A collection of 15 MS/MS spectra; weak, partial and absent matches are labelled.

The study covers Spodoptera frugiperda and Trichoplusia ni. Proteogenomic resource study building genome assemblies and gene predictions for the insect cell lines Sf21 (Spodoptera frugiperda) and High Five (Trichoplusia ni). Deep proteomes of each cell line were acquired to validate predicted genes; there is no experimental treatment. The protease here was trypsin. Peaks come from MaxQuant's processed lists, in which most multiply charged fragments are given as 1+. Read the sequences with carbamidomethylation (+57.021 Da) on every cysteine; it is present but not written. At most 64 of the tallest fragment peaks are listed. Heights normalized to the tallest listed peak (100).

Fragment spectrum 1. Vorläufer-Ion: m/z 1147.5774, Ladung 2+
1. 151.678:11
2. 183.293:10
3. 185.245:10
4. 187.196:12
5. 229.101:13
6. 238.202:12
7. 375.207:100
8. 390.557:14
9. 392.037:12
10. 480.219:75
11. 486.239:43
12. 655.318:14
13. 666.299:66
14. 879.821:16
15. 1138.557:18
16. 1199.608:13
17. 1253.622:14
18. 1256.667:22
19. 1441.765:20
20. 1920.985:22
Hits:
1. ENVHWWGKPVTEDIVQPMK as its M+1 isotope | fairly confident
Calculated mass: 2292.1361 Da; Share of listed intensity explained: 69%; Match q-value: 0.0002; Protein's organism: Trichoplusia ni
Ion assignments:
1. 151.678:11 <unknown>
2. 183.293:10 <unknown>
3. 185.245:10 <unknown>
4. 187.196:12 <unknown>
5. 229.101:13 <internal PM>
6. 238.202:12 <unknown>
7. 375.207:100 <y3>
8. 390.557:14 <unknown>
9. 392.037:12 <unknown>
10. 480.219:75 <b4>
11. 486.239:43 <y4-NH3>
12. 655.318:14 <unknown>
13. 666.299:66 <b5>
14. 879.821:16 <unknown>
15. 1138.557:18 <parent-NH3(2+)>
16. 1199.608:13 <unknown>
17. 1253.622:14 <unknown>
18. 1256.667:22 <y11>
19. 1441.765:20 <y13>
20. 1920.985:22 <unknown>

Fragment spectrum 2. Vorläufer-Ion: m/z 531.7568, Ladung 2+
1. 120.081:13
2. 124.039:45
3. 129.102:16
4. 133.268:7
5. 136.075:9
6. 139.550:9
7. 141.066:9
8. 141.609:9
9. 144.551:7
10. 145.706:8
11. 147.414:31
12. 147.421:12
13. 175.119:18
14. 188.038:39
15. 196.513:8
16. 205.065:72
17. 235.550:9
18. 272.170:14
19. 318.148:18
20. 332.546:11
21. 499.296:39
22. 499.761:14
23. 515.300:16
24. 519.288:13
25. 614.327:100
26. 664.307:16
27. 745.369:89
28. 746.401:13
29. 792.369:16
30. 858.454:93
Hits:
1. GM(+15.99)LMN(+0.98)NLPR | fairly confident
Calculated mass: 1061.4998 Da; Share of listed intensity explained: 60%; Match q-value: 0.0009; Protein's organism: Trichoplusia ni
Ion assignments:
1. 120.081:13 <unknown>
2. 124.039:45 <unknown>
3. 129.102:16 <unknown>
4. 133.268:7 <unknown>
5. 136.075:9 <unknown>
6. 139.550:9 <unknown>
7. 141.066:9 <b2-CH4SO>
8. 141.609:9 <unknown>
9. 144.551:7 <unknown>
10. 145.706:8 <unknown>
11. 147.414:31 <unknown>
12. 147.421:12 <unknown>
13. 175.119:18 <y1>
14. 188.038:39 <unknown>
15. 196.513:8 <unknown>
16. 205.065:72 <b2>
17. 235.550:9 <unknown>
18. 272.170:14 <y2>
19. 318.148:18 <b3>
20. 332.546:11 <unknown>
21. 499.296:39 <y4>
22. 499.761:14 <parent-CH4SO(2+)>
23. 515.300:16 <unknown>
24. 519.288:13 <unknown>
25. 614.327:100 <y5>
26. 664.307:16 <unknown>
27. 745.369:89 <y6>
28. 746.401:13 <unknown>
29. 792.369:16 <unknown>
30. 858.454:93 <y7>

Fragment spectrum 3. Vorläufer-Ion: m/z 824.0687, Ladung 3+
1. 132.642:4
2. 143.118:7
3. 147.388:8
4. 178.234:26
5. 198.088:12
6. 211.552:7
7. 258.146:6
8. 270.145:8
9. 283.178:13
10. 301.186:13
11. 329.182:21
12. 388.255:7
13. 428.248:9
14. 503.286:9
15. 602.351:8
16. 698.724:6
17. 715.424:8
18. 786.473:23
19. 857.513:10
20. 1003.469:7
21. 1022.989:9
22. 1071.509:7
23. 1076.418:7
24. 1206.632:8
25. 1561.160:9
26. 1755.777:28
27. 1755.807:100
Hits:
1. GTGIVTSVPSDSPDDYAALVDLQK and a sodium ion in place of a proton (+21.982 Da), position not fixed by the fragments | tentative
Ion assignments:
1. 132.642:4 <unknown>
2. 143.118:7 <unknown>
3. 147.388:8 <unknown>
4. 178.234:26 <unknown>
5. 198.088:12 <b3-H2O>
6. 211.552:7 <unknown>
7. 258.146:6 <y2-NH3>
8. 270.145:8 <unknown>
9. 283.178:13 <unknown>
10. 301.186:13 <a4>
11. 329.182:21 <b4>
12. 388.255:7 <y3>
13. 428.248:9 <b5>
14. 503.286:9 <y4>
15. 602.351:8 <y5>
16. 698.724:6 <unknown>
17. 715.424:8 <y6>
18. 786.473:23 <y7>
19. 857.513:10 <y8>
20. 1003.469:7 <unknown>
21. 1022.989:9 <unknown>
22. 1071.509:7 <y20(2+)>
23. 1076.418:7 <unknown>
24. 1206.632:8 <unknown>
25. 1561.160:9 <unknown>
26. 1755.777:28 <b18>
27. 1755.807:100 <y16>

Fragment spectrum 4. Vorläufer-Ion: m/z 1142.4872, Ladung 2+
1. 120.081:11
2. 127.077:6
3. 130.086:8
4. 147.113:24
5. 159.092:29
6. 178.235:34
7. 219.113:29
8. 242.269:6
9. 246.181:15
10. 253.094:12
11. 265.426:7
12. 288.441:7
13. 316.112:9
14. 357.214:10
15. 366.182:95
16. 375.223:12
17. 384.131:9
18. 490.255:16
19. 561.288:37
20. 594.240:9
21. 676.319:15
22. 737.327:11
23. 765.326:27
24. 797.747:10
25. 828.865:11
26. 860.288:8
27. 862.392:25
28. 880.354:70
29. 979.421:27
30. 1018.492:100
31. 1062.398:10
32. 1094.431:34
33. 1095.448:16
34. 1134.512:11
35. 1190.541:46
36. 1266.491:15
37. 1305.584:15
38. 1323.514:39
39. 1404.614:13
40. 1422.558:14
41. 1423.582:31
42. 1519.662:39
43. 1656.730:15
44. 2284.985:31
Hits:
1. AFFMMHDVDGN(+0.98)GVWDADEVK | confident
Calculated mass: 2282.9613 Da; Share of listed intensity explained: 82%; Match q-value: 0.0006
Ion assignments:
1. 120.081:11 <imm F>
2. 127.077:6 <unknown>
3. 130.086:8 <y1-NH3>
4. 147.113:24 <y1>
5. 159.092:29 <imm W>
6. 178.235:34 <unknown>
7. 219.113:29 <b2>
8. 242.269:6 <unknown>
9. 246.181:15 <y2>
10. 253.094:12 <internal HD>
11. 265.426:7 <unknown>
12. 288.441:7 <unknown>
13. 316.112:9 <internal ADE>
14. 357.214:10 <y3-H2O>
15. 366.182:95 <b3>
16. 375.223:12 <y3>
17. 384.131:9 <internal MHD>
18. 490.255:16 <y4>
19. 561.288:37 <y5>
20. 594.240:9 <unknown>
21. 676.319:15 <y6>
22. 737.327:11 <a6>
23. 765.326:27 <b6>
24. 797.747:10 <unknown>
25. 828.865:11 <y15(2+)>
26. 860.288:8 <unknown>
27. 862.392:25 <y7>
28. 880.354:70 <b7>
29. 979.421:27 <b8>
30. 1018.492:100 <y9>
31. 1062.398:10 <unknown>
32. 1094.431:34 <b9>
33. 1095.448:16 <unknown>
34. 1134.512:11 <unknown>
35. 1190.541:46 <y11>
36. 1266.491:15 <b11>
37. 1305.584:15 <y12>
38. 1323.514:39 <b12>
39. 1404.614:13 <y13>
40. 1422.558:14 <b13>
41. 1423.582:31 <unknown>
42. 1519.662:39 <y14>
43. 1656.730:15 <y15>
44. 2284.985:31 <unknown>

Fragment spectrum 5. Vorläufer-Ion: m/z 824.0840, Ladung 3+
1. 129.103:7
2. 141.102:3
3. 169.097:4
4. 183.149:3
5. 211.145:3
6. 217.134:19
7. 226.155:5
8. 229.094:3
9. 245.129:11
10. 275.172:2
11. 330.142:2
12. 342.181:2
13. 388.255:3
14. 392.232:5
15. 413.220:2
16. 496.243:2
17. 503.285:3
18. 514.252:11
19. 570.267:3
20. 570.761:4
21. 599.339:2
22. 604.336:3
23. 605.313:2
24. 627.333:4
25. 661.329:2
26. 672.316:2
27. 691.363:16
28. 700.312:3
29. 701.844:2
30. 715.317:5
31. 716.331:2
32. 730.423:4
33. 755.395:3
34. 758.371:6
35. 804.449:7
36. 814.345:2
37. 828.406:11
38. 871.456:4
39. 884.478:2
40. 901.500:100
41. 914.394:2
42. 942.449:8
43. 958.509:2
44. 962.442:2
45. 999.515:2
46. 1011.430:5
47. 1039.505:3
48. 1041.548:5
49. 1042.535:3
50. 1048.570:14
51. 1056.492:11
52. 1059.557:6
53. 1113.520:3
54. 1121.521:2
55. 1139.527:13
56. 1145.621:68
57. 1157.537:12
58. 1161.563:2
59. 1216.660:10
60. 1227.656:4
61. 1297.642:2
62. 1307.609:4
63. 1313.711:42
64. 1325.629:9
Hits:
1. KPPS(+79.97)PQINNTPAPFPLSTDIQK | fairly confident
Calculated mass: 2469.2305 Da; Share of listed intensity explained: 88%; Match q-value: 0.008; Protein's organism: Trichoplusia ni
Ion assignments:
1. 129.103:7 <y1-H2O>
2. 141.102:3 <internal PA-CO>
3. 169.097:4 <internal PA>
4. 183.149:3 <internal PL-CO>
5. 211.145:3 <internal PL>
6. 217.134:19 <internal PF-CO>
7. 226.155:5 <b2>
8. 229.094:3 <internal NN>
9. 245.129:11 <internal PF>
10. 275.172:2 <y2>
11. 330.142:2 <internal NNT>
12. 342.181:2 <internal INN>
13. 388.255:3 <y3>
14. 392.232:5 <b4-H3PO4>
15. 413.220:2 <internal PAPF>
16. 496.243:2 <unknown>
17. 503.285:3 <y4>
18. 514.252:11 <internal PLSTD>
19. 570.267:3 <b10-H2O(2+)>
20. 570.761:4 <b10-NH3(2+)>
21. 599.339:2 <unknown>
22. 604.336:3 <y5>
23. 605.313:2 <unknown>
24. 627.333:4 <internal PLSTDI>
25. 661.329:2 <unknown>
26. 672.316:2 <unknown>
27. 691.363:16 <y6>
28. 700.312:3 <internal PPS(+79.97)PQI>
29. 701.844:2 <unknown>
30. 715.317:5 <b6>
31. 716.331:2 <unknown>
32. 730.423:4 <b7-H3PO4>
33. 755.395:3 <unknown>
34. 758.371:6 <unknown>
35. 804.449:7 <y7>
36. 814.345:2 <unknown>
37. 828.406:11 <b7>
38. 871.456:4 <unknown>
39. 884.478:2 <y8-NH3>
40. 901.500:100 <y8>
41. 914.394:2 <unknown>
42. 942.449:8 <b8>
43. 958.509:2 <b9-H3PO4>
44. 962.442:2 <unknown>
45. 999.515:2 <unknown>
46. 1011.430:5 <unknown>
47. 1039.505:3 <unknown>
48. 1041.548:5 <unknown>
49. 1042.535:3 <unknown>
50. 1048.570:14 <y9>
51. 1056.492:11 <b9>
52. 1059.557:6 <b10-H3PO4>
53. 1113.520:3 <unknown>
54. 1121.521:2 <unknown>
55. 1139.527:13 <b10-H2O>
56. 1145.621:68 <y10>
57. 1157.537:12 <b10>
58. 1161.563:2 <unknown>
59. 1216.660:10 <y11>
60. 1227.656:4 <b12-H3PO4>
61. 1297.642:2 <unknown>
62. 1307.609:4 <b12-H2O>
63. 1313.711:42 <y12>
64. 1325.629:9 <b12>

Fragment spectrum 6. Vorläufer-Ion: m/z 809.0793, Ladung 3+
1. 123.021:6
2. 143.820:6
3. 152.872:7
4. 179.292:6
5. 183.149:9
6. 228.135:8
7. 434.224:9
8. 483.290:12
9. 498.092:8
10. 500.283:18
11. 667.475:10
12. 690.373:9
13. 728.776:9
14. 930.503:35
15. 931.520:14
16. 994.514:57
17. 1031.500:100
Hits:
1. LRETTSIDDLGTQPLM(+15.99)HPQQK as its M+1 isotope | tentative
Ion assignments:
1. 123.021:6 <unknown>
2. 143.820:6 <unknown>
3. 152.872:7 <unknown>
4. 179.292:6 <unknown>
5. 183.149:9 <unknown>
6. 228.135:8 <unknown>
7. 434.224:9 <unknown>
8. 483.290:12 <unknown>
9. 498.092:8 <unknown>
10. 500.283:18 <b4>
11. 667.475:10 <unknown>
12. 690.373:9 <unknown>
13. 728.776:9 <unknown>
14. 930.503:35 <unknown>
15. 931.520:14 <unknown>
16. 994.514:57 <y8>
17. 1031.500:100 <b9>

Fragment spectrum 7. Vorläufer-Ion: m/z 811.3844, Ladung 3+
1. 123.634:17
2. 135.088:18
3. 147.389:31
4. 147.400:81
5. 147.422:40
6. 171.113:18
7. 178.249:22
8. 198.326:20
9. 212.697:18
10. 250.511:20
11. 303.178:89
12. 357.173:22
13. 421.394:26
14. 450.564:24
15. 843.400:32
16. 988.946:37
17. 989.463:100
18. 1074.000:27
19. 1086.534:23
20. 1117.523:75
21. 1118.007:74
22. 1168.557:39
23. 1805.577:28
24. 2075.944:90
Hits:
1. PTSAVYQPTTVTYEQQPTDQR and a sodium ion in place of a proton (+21.982 Da), position not fixed by the fragments | doubtful
Ion assignments:
1. 123.634:17 <unknown>
2. 135.088:18 <unknown>
3. 147.389:31 <unknown>
4. 147.400:81 <unknown>
5. 147.422:40 <unknown>
6. 171.113:18 <a2>
7. 178.249:22 <unknown>
8. 198.326:20 <unknown>
9. 212.697:18 <unknown>
10. 250.511:20 <unknown>
11. 303.178:89 <y2>
12. 357.173:22 <b4>
13. 421.394:26 <unknown>
14. 450.564:24 <unknown>
15. 843.400:32 <y14(2+)>
16. 988.946:37 <y16(2+)>
17. 989.463:100 <unknown>
18. 1074.000:27 <y18(2+)>
19. 1086.534:23 <unknown>
20. 1117.523:75 <y19(2+)>
21. 1118.007:74 <unknown>
22. 1168.557:39 <unknown>
23. 1805.577:28 <unknown>
24. 2075.944:90 <y17>

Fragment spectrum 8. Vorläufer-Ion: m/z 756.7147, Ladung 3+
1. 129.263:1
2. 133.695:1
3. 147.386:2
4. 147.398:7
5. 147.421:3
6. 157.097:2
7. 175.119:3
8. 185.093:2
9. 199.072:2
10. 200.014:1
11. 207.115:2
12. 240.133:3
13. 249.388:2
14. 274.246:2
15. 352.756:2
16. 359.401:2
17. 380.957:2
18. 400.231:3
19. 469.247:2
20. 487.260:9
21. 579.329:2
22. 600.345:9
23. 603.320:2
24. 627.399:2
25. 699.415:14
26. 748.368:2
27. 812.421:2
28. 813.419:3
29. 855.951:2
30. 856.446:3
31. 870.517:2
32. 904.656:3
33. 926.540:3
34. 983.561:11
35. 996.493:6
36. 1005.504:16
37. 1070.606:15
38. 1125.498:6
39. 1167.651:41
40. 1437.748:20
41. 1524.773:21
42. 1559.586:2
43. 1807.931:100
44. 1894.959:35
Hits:
1. GSLDSPSVSPAVSESEAAPPARR as its M+1 isotope | fairly confident
Calculated mass: 2266.1190 Da; Share of listed intensity explained: 58%; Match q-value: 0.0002; Protein's organism: Trichoplusia ni
Ion assignments:
1. 129.263:1 <unknown>
2. 133.695:1 <unknown>
3. 147.386:2 <unknown>
4. 147.398:7 <unknown>
5. 147.421:3 <unknown>
6. 157.097:2 <internal SP-CO>
7. 175.119:3 <y1>
8. 185.093:2 <internal SP>
9. 199.072:2 <unknown>
10. 200.014:1 <unknown>
11. 207.115:2 <unknown>
12. 240.133:3 <b3-H2O>
13. 249.388:2 <unknown>
14. 274.246:2 <unknown>
15. 352.756:2 <unknown>
16. 359.401:2 <unknown>
17. 380.957:2 <unknown>
18. 400.231:3 <unknown>
19. 469.247:2 <y9-NH3(2+)>
20. 487.260:9 <unknown>
21. 579.329:2 <y5-NH3>
22. 600.345:9 <unknown>
23. 603.320:2 <unknown>
24. 627.399:2 <unknown>
25. 699.415:14 <unknown>
26. 748.368:2 <unknown>
27. 812.421:2 <y16(2+)>
28. 813.419:3 <unknown>
29. 855.951:2 <y17(2+)>
30. 856.446:3 <y17(2+) isotope>
31. 870.517:2 <unknown>
32. 904.656:3 <unknown>
33. 926.540:3 <unknown>
34. 983.561:11 <unknown>
35. 996.493:6 <y20-H2O(2+)>
36. 1005.504:16 <y20(2+)>
37. 1070.606:15 <unknown>
38. 1125.498:6 <unknown>
39. 1167.651:41 <unknown>
40. 1437.748:20 <y14>
41. 1524.773:21 <y15>
42. 1559.586:2 <unknown>
43. 1807.931:100 <y18>
44. 1894.959:35 <y19>

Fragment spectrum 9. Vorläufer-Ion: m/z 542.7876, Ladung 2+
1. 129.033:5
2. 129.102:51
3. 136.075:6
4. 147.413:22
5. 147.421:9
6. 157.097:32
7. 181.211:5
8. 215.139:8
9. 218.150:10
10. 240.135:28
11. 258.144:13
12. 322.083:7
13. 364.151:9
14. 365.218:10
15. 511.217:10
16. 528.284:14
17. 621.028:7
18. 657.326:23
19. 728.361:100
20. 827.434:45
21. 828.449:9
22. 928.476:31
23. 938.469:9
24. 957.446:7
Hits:
1. (+43.01)-LTVAEYFAK | fairly confident
Calculated mass: 1083.5601 Da; Share of listed intensity explained: 83%; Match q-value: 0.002; Protein's organism: Trichoplusia ni
Ion assignments:
1. 129.033:5 <unknown>
2. 129.102:51 <a1>
3. 136.075:6 <imm Y>
4. 147.413:22 <unknown>
5. 147.421:9 <unknown>
6. 157.097:32 <b1>
7. 181.211:5 <unknown>
8. 215.139:8 <unknown>
9. 218.150:10 <y2>
10. 240.135:28 <b2-H2O>
11. 258.144:13 <b2>
12. 322.083:7 <unknown>
13. 364.151:9 <internal AEY>
14. 365.218:10 <y3>
15. 511.217:10 <internal AEYF>
16. 528.284:14 <y4>
17. 621.028:7 <unknown>
18. 657.326:23 <y5>
19. 728.361:100 <y6>
20. 827.434:45 <y7>
21. 828.449:9 <unknown>
22. 928.476:31 <y8>
23. 938.469:9 <b8>
24. 957.446:7 <unknown>

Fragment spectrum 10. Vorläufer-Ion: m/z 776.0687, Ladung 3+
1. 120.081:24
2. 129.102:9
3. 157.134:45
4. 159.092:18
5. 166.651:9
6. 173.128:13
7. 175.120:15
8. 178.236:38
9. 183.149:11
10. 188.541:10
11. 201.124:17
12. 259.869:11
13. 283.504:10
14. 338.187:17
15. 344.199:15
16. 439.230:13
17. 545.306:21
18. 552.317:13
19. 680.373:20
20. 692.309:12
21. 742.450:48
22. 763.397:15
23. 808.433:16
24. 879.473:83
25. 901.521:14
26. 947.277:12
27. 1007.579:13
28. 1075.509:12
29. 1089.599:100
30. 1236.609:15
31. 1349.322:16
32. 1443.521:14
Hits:
1. AIDSSPFKDQFPLAQQITYR as its M+1 isotope | fairly confident
Calculated mass: 2324.1801 Da; Share of listed intensity explained: 55%; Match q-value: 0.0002
Ion assignments:
1. 120.081:24 <imm F>
2. 129.102:9 <unknown>
3. 157.134:45 <a2>
4. 159.092:18 <unknown>
5. 166.651:9 <unknown>
6. 173.128:13 <unknown>
7. 175.120:15 <y1>
8. 178.236:38 <unknown>
9. 183.149:11 <unknown>
10. 188.541:10 <unknown>
11. 201.124:17 <unknown>
12. 259.869:11 <unknown>
13. 283.504:10 <unknown>
14. 338.187:17 <y2>
15. 344.199:15 <unknown>
16. 439.230:13 <y3>
17. 545.306:21 <y9(2+)>
18. 552.317:13 <y4>
19. 680.373:20 <y5>
20. 692.309:12 <unknown>
21. 742.450:48 <unknown>
22. 763.397:15 <unknown>
23. 808.433:16 <y6>
24. 879.473:83 <y7>
25. 901.521:14 <unknown>
26. 947.277:12 <unknown>
27. 1007.579:13 <unknown>
28. 1075.509:12 <unknown>
29. 1089.599:100 <y9>
30. 1236.609:15 <b11>
31. 1349.322:16 <unknown>
32. 1443.521:14 <unknown>

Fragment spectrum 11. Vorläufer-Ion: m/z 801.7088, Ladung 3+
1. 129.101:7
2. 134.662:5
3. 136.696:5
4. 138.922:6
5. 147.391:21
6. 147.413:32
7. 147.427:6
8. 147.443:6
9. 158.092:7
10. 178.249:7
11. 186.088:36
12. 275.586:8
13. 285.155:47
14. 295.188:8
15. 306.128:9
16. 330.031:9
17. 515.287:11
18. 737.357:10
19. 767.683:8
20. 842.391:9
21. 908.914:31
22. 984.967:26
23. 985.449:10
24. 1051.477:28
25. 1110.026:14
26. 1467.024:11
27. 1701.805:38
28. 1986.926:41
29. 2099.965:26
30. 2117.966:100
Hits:
1. NAVMGLDGASSASSDRNDEPRPR as its M+1 isotope | tentative
Ion assignments:
1. 129.101:7 <unknown>
2. 134.662:5 <unknown>
3. 136.696:5 <unknown>
4. 138.922:6 <unknown>
5. 147.391:21 <unknown>
6. 147.413:32 <unknown>
7. 147.427:6 <unknown>
8. 147.443:6 <unknown>
9. 158.092:7 <a2>
10. 178.249:7 <unknown>
11. 186.088:36 <b2>
12. 275.586:8 <unknown>
13. 285.155:47 <b3>
14. 295.188:8 <unknown>
15. 306.128:9 <unknown>
16. 330.031:9 <unknown>
17. 515.287:11 <unknown>
18. 737.357:10 <unknown>
19. 767.683:8 <unknown>
20. 842.391:9 <y16-H2O(2+)>
21. 908.914:31 <y17(2+)>
22. 984.967:26 <y19-H2O(2+)>
23. 985.449:10 <b11-H2O>
24. 1051.477:28 <unknown>
25. 1110.026:14 <unknown>
26. 1467.024:11 <unknown>
27. 1701.805:38 <y16>
28. 1986.926:41 <y19>
29. 2099.965:26 <y20-H2O>
30. 2117.966:100 <y20>

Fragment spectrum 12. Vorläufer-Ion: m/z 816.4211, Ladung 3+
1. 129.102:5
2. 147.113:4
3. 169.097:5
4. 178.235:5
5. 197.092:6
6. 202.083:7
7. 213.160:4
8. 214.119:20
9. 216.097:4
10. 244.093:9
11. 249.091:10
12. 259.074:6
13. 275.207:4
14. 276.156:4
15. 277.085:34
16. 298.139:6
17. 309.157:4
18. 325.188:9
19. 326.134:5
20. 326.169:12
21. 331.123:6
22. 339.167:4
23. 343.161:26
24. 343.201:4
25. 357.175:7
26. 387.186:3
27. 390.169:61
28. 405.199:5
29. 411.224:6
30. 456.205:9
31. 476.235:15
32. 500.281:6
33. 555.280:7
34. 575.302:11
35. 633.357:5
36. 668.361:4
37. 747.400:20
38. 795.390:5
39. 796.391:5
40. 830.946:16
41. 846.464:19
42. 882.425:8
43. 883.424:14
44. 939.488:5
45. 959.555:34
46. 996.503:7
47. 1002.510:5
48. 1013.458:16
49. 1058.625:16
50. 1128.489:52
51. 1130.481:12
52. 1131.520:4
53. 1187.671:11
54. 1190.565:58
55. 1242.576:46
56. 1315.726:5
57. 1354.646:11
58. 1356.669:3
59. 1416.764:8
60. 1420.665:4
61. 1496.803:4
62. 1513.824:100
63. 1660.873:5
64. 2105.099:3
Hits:
1. VNELNSEFPTQEVLVNTEQKK as its M+1 isotope | confident
Calculated mass: 2445.2387 Da; Share of listed intensity explained: 52%; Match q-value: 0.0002; Protein's organism: Trichoplusia ni
Ion assignments:
1. 129.102:5 <y1-H2O>
2. 147.113:4 <y1>
3. 169.097:5 <unknown>
4. 178.235:5 <unknown>
5. 197.092:6 <b2-NH3>
6. 202.083:7 <internal NS>
7. 213.160:4 <internal VL>
8. 214.119:20 <b2>
9. 216.097:4 <internal NT>
10. 244.093:9 <internal NE>
11. 249.091:10 <unknown>
12. 259.074:6 <unknown>
13. 275.207:4 <y2>
14. 276.156:4 <unknown>
15. 277.085:34 <unknown>
16. 298.139:6 <unknown>
17. 309.157:4 <unknown>
18. 325.188:9 <unknown>
19. 326.134:5 <b3-NH3>
20. 326.169:12 <unknown>
21. 331.123:6 <internal NSE>
22. 339.167:4 <internal NEL-H2O>
23. 343.161:26 <b3>
24. 343.201:4 <unknown>
25. 357.175:7 <internal NEL>
26. 387.186:3 <unknown>
27. 390.169:61 <unknown>
28. 405.199:5 <unknown>
29. 411.224:6 <unknown>
30. 456.205:9 <internal PTQE>
31. 476.235:15 <unknown>
32. 500.281:6 <unknown>
33. 555.280:7 <internal PTQEV>
34. 575.302:11 <unknown>
35. 633.357:5 <y5>
36. 668.361:4 <internal PTQEVL>
37. 747.400:20 <y6>
38. 795.390:5 <unknown>
39. 796.391:5 <unknown>
40. 830.946:16 <y14(2+)>
41. 846.464:19 <y7>
42. 882.425:8 <unknown>
43. 883.424:14 <unknown>
44. 939.488:5 <unknown>
45. 959.555:34 <y8>
46. 996.503:7 <unknown>
47. 1002.510:5 <unknown>
48. 1013.458:16 <b9-NH3>
49. 1058.625:16 <y9>
50. 1128.489:52 <unknown>
51. 1130.481:12 <unknown>
52. 1131.520:4 <b10>
53. 1187.671:11 <y10>
54. 1190.565:58 <unknown>
55. 1242.576:46 <b11-NH3>
56. 1315.726:5 <y11>
57. 1354.646:11 <unknown>
58. 1356.669:3 <unknown>
59. 1416.764:8 <y12>
60. 1420.665:4 <unknown>
61. 1496.803:4 <y13-NH3>
62. 1513.824:100 <y13>
63. 1660.873:5 <y14>
64. 2105.099:3 <unknown>

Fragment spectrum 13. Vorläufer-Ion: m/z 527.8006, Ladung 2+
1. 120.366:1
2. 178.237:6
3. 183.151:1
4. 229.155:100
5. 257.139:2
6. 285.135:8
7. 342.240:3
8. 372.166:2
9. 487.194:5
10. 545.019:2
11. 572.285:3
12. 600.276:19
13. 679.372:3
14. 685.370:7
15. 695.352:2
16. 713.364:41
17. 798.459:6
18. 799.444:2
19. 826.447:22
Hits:
1. HFSDLLLPL | leaning
2. HFSDILLPL | doubtful
Ion assignments, assuming the first:
1. 120.366:1 <unknown>
2. 178.237:6 <unknown>
3. 183.151:1 <unknown>
4. 229.155:100 <y2>
5. 257.139:2 <a2>
6. 285.135:8 <b2>
7. 342.240:3 <y3>
8. 372.166:2 <b3>
9. 487.194:5 <b4>
10. 545.019:2 <unknown>
11. 572.285:3 <a5>
12. 600.276:19 <b5>
13. 679.372:3 <unknown>
14. 685.370:7 <a6>
15. 695.352:2 <b6-H2O>
16. 713.364:41 <b6>
17. 798.459:6 <unknown>
18. 799.444:2 <unknown>
19. 826.447:22 <b7>

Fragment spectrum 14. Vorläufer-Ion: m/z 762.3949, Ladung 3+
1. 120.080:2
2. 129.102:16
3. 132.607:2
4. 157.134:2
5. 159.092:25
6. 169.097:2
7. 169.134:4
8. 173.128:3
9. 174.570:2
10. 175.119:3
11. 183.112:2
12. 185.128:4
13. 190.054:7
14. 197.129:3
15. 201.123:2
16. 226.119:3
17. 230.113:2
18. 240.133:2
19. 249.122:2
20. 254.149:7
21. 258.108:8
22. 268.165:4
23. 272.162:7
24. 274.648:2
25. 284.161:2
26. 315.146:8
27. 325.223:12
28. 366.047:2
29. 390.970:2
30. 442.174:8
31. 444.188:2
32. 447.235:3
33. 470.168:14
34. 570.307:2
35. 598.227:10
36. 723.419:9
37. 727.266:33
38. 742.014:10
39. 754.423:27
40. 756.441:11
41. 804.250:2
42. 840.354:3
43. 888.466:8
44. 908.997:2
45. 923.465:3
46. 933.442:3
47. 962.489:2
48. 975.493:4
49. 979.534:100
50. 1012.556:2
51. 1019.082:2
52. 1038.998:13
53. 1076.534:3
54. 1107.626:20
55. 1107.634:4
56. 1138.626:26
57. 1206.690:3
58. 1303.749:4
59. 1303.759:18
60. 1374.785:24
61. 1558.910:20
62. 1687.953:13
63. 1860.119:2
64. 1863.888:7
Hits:
1. AN(-17.03)DWQELAAPVKPQPAAAATPR | leaning
Ion assignments:
1. 120.080:2 <unknown>
2. 129.102:16 <unknown>
3. 132.607:2 <unknown>
4. 157.134:2 <internal LA-CO>
5. 159.092:25 <imm W>
6. 169.097:2 <internal AP>
7. 169.134:4 <internal PV-CO>
8. 173.128:3 <unknown>
9. 174.570:2 <unknown>
10. 175.119:3 <y1>
11. 183.112:2 <unknown>
12. 185.128:4 <internal LA>
13. 190.054:7 <unknown>
14. 197.129:3 <internal PV>
15. 201.123:2 <unknown>
16. 226.119:3 <internal PQ>
17. 230.113:2 <internal QE-CO>
18. 240.133:2 <internal AAP>
19. 249.122:2 <unknown>
20. 254.149:7 <unknown>
21. 258.108:8 <internal QE>
22. 268.165:4 <internal APV>
23. 272.162:7 <unknown>
24. 274.648:2 <unknown>
25. 284.161:2 <unknown>
26. 315.146:8 <internal WQ>
27. 325.223:12 <internal PVK>
28. 366.047:2 <unknown>
29. 390.970:2 <unknown>
30. 442.174:8 <a4>
31. 444.188:2 <internal WQE>
32. 447.235:3 <unknown>
33. 470.168:14 <b4>
34. 570.307:2 <unknown>
35. 598.227:10 <b5>
36. 723.419:9 <y15(2+)>
37. 727.266:33 <b6>
38. 742.014:10 <unknown>
39. 754.423:27 <y8>
40. 756.441:11 <unknown>
41. 804.250:2 <unknown>
42. 840.354:3 <b7>
43. 888.466:8 <unknown>
44. 908.997:2 <unknown>
45. 923.465:3 <unknown>
46. 933.442:3 <unknown>
47. 962.489:2 <unknown>
48. 975.493:4 <unknown>
49. 979.534:100 <y10>
50. 1012.556:2 <unknown>
51. 1019.082:2 <unknown>
52. 1038.998:13 <unknown>
53. 1076.534:3 <unknown>
54. 1107.626:20 <y11>
55. 1107.634:4 <unknown>
56. 1138.626:26 <unknown>
57. 1206.690:3 <y12>
58. 1303.749:4 <y13>
59. 1303.759:18 <unknown>
60. 1374.785:24 <y14>
61. 1558.910:20 <y16>
62. 1687.953:13 <y17>
63. 1860.119:2 <unknown>
64. 1863.888:7 <unknown>

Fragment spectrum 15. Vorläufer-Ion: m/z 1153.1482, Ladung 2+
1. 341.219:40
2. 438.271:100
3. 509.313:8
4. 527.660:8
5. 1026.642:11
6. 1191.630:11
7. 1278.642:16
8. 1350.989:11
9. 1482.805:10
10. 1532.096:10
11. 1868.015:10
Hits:
1. FPAPQHDLTLASPPPLLAPPPK as its M+1 isotope | tentative
Ion assignments:
1. 341.219:40 <y3>
2. 438.271:100 <y4>
3. 509.313:8 <y5>
4. 527.660:8 <unknown>
5. 1026.642:11 <y10>
6. 1191.630:11 <b11>
7. 1278.642:16 <b12>
8. 1350.989:11 <unknown>
9. 1482.805:10 <unknown>
10. 1532.096:10 <unknown>
11. 1868.015:10 <unknown>